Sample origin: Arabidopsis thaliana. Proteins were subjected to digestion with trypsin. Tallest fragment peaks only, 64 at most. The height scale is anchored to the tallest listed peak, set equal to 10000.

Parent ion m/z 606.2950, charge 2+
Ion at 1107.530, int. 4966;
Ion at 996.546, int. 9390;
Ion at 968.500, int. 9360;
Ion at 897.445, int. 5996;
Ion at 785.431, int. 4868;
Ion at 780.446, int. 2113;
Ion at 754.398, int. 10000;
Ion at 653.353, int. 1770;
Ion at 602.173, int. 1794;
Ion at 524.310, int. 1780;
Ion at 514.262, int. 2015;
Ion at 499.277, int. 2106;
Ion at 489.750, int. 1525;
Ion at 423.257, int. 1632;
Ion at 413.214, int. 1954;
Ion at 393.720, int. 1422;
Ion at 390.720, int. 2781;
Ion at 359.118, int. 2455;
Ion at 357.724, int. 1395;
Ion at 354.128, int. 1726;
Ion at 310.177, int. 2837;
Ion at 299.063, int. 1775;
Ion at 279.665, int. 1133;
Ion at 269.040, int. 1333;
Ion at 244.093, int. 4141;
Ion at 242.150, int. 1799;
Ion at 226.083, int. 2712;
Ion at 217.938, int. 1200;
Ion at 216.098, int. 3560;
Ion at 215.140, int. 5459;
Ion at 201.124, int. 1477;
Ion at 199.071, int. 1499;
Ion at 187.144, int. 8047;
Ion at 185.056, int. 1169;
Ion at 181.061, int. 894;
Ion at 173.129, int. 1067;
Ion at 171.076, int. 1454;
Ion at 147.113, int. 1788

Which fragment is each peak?
147.113 → y1
310.177 → y2
423.257 → y3
524.310 → y4
653.353 → y5
754.398 → y6
968.500 → y8
244.093 → b2
359.118 → b3
226.083 → b2-18
216.098 → a2

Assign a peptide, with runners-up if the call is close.
NEDVTETLYK
ID confidence: 99%

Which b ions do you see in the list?
b2 and b3.

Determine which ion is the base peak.
m/z 754.398 is due to y6, that is, the last 6 residues (TETLYK), charge 1+.